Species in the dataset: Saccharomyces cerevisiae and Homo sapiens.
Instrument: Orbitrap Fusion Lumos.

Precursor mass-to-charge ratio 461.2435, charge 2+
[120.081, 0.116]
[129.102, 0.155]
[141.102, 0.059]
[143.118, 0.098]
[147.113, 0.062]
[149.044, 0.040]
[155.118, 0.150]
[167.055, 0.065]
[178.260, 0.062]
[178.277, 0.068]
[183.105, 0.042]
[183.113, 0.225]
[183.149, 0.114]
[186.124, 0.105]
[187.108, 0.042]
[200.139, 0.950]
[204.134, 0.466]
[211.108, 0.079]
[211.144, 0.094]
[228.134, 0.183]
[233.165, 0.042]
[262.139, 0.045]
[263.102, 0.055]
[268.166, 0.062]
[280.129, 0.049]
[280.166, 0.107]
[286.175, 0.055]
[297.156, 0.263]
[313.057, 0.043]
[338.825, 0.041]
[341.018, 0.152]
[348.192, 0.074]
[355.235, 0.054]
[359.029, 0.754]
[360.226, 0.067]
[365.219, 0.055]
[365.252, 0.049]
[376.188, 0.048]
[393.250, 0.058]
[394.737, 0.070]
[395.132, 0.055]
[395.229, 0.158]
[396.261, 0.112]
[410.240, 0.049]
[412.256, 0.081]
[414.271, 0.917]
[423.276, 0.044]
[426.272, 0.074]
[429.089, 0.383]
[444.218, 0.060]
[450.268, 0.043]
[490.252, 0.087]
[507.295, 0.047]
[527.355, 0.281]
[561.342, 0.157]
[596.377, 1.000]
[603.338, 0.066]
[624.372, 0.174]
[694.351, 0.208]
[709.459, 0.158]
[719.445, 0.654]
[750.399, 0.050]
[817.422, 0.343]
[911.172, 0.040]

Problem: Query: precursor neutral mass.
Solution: 920.472 Da, the result of (m/z minus 1.00728) times 2.

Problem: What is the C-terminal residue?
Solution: K = lysine.

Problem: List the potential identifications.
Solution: {"NLS[Phospho]LPIGK": 0.99}

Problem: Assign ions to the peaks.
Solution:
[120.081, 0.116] ?
[129.102, 0.155] y1-H2O
[141.102, 0.059] ?
[143.118, 0.098] ?
[147.113, 0.062] y1
[149.044, 0.040] ?
[155.118, 0.150] ?
[167.055, 0.065] ?
[178.260, 0.062] ?
[178.277, 0.068] ?
[183.105, 0.042] ?
[183.113, 0.225] ?
[183.149, 0.114] int. LP-CO
[186.124, 0.105] y2-H2O
[187.108, 0.042] y2-NH3
[200.139, 0.950] a2
[204.134, 0.466] y2
[211.108, 0.079] b2-NH3
[211.144, 0.094] int. LP
[228.134, 0.183] b2
[233.165, 0.042] ?
[262.139, 0.045] ?
[263.102, 0.055] ?
[268.166, 0.062] int. PIG
[280.129, 0.049] ?
[280.166, 0.107] ?
[286.175, 0.055] ?
[297.156, 0.263] b3-H3PO4
[313.057, 0.043] ?
[338.825, 0.041] ?
[341.018, 0.152] ?
[348.192, 0.074] ?
[355.235, 0.054] y7-H3PO4++
[359.029, 0.754] ?
[360.226, 0.067] ?
[365.219, 0.055] ?
[365.252, 0.049] ?
[376.188, 0.048] ?
[393.250, 0.058] ?
[394.737, 0.070] ?
[395.132, 0.055] b3
[395.229, 0.158] ?
[396.261, 0.112] y4-H2O
[410.240, 0.049] b4-H3PO4
[412.256, 0.081] precursor-H3PO4++
[414.271, 0.917] y4
[423.276, 0.044] ?
[426.272, 0.074] ?
[429.089, 0.383] ?
[444.218, 0.060] ?
[450.268, 0.043] ?
[490.252, 0.087] ?
[507.295, 0.047] b5-H3PO4
[527.355, 0.281] y5
[561.342, 0.157] ?
[596.377, 1.000] y6-H3PO4
[603.338, 0.066] ?
[624.372, 0.174] ?
[694.351, 0.208] y6
[709.459, 0.158] y7-H3PO4
[719.445, 0.654] ?
[750.399, 0.050] ?
[817.422, 0.343] ?
[911.172, 0.040] ?

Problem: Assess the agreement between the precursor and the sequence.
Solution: The mass error is -0.9 ppm, as the calculated m/z is 461.2439.

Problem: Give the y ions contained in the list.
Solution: y1, y2, y4, y5 and y6.